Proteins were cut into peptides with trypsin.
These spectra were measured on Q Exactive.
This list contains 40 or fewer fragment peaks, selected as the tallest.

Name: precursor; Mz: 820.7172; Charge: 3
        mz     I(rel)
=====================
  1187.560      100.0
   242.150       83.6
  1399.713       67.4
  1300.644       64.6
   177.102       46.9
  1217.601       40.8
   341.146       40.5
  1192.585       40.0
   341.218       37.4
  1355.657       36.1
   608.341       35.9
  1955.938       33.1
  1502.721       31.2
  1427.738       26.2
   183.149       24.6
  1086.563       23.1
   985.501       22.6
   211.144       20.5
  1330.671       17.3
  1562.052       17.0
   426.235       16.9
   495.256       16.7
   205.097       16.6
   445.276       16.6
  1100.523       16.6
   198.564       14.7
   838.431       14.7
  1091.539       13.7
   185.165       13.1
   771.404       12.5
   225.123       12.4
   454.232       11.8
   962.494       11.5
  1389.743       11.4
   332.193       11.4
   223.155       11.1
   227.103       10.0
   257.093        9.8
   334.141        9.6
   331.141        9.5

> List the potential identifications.
  GFEGNPENIFYTEMKEELGQK - secure

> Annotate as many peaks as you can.
177.102 a2
205.097 b2
332.193 y3
334.141 b3
341.146 int. NPE
445.276 y4
454.232 int. PENI
962.494 y8
1091.539 y9
1192.585 y10
1355.657 y11
1502.721 y12
1955.938 y16
Probable second peptide in the scan: LQVISDFTELGSGFK (2+, m/z 820.93): b2 242.150, b3 341.218, y5 495.256, y6 608.341, y8 838.431, y9 985.501, y10 1100.523, y11 1187.560, y12 1300.644, y13 1399.713